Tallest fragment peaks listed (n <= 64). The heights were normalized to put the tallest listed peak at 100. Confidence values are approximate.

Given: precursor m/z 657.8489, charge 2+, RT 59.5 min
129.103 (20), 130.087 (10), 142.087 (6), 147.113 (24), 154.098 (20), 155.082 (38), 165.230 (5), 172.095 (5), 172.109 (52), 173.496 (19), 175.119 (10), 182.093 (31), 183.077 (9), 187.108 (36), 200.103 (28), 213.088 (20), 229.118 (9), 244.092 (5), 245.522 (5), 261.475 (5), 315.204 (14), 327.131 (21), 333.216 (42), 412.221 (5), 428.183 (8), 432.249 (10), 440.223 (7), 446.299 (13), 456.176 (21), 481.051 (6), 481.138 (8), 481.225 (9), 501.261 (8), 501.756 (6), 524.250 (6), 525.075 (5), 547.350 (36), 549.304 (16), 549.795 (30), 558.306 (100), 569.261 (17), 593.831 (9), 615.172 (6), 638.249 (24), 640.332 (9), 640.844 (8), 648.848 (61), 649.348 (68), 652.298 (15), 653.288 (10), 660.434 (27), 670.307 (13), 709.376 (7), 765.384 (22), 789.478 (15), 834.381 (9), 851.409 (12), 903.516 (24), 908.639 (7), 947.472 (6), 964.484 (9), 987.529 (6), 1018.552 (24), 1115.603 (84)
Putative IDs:
  QAPDNEITIK[+58.0055]K (more likely than not, 75%)
Observed mass: 1313.683 Da
Fragment ions: y1-H2O (129.103), y1-NH3 (130.087), y1 (147.113), a2 (172.109), b2-H2O (182.093), b2-NH3 (183.077), b2 (200.103), internal-PD (213.088), y2-H2O (315.204), internal-PDN (327.131), y2 (333.216), y3 (446.299), internal-PDNE (456.176), y8-NH3++ (501.261), y4 (547.350), y9-H2O++ (549.304), y9-NH3++ (549.795), y9++ (558.306), internal-PDNEI (569.261), y10++ (593.831), b6-NH3 (638.249), prec-H2O++ (648.848), prec-NH3++ (649.348), y5 (660.434), internal-PDNEIT (670.307), y6 (789.478), y7 (903.516), b9-H2O (964.484), y8 (1018.552), y9 (1115.603)

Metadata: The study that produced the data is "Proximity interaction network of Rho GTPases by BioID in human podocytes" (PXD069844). Sample: Homo sapiens. Conditions of this sample: material: immortalized podocytes, streptavidin pulldown; treatment: BioID bait Rac1; genotype: wild type. For digestion, trypsin was used. The instrument was Orbitrap Fusion.